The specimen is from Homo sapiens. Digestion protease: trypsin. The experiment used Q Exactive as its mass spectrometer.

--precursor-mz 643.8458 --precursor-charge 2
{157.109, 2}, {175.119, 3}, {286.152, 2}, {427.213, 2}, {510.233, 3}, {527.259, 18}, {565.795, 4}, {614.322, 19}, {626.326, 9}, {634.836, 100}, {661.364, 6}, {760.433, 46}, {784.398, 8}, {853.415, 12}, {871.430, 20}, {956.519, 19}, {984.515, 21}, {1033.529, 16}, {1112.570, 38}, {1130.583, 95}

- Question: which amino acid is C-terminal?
  Arginine (R)

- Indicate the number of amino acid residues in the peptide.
  Residue count: 12.

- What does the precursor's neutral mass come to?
  1285.677 Da; that is (m/z − 1.00728) times 2.

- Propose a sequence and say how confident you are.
  RPASN[Deamidated]VSASIQR
How sure: high, 99%
Other contenders: none in contention

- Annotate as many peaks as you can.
  y1-H2O+ = 157.109, y1+ = 175.119, y2-NH3+ = 286.152, b9-H2O++ = 427.213, b5-NH3+ = 510.233, b5+ = 527.259, y11++ = 565.795, b6+ = 626.326, precursor-H2O++ = 634.836, y6+ = 661.364, y7+ = 760.433, b8+ = 784.398, b9-H2O+ = 853.415, b9+ = 871.430, a10+ = 956.519, b10+ = 984.515, y10+ = 1033.529, b11+ = 1112.570, y11+ = 1130.583

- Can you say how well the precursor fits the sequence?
  Calculated m/z: 643.8442; error: +2.5 ppm.

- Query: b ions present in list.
  b5, b6, b8, b9, b10 and b11.

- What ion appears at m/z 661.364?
  The peak at m/z 661.364 belongs to y6+, i.e. the last 6 residues (SASIQR), charge 1+.

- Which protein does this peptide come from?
  Laminin subunit alpha-4 (LAMA4, Q16363), residues 806 to 817.